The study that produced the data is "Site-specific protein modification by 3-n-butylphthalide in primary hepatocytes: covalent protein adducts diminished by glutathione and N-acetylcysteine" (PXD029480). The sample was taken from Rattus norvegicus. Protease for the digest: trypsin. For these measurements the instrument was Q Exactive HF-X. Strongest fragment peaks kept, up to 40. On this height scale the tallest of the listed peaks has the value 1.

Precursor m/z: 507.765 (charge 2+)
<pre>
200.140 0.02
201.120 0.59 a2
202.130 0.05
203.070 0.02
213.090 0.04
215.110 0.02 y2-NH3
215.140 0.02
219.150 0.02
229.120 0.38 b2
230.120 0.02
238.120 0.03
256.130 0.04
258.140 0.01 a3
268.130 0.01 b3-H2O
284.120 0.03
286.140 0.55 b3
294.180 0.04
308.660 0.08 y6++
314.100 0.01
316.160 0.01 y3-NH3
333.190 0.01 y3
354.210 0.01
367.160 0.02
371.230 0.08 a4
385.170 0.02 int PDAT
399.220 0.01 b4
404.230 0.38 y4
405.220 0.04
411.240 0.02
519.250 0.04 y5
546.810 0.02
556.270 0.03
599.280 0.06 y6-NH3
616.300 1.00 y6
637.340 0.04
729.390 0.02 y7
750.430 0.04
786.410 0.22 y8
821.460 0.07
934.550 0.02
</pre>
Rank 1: DIGIPDATGR 0.99
Modified residues: none; Elemental formula: C42H71N13O16; Calculated monoisotopic mass: 1013.5142 Da; Intensity explained: 85%; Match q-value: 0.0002; Precursor neutral mass: 1013.515 Da; Stretches of unproven order: D1-I2, T8-R10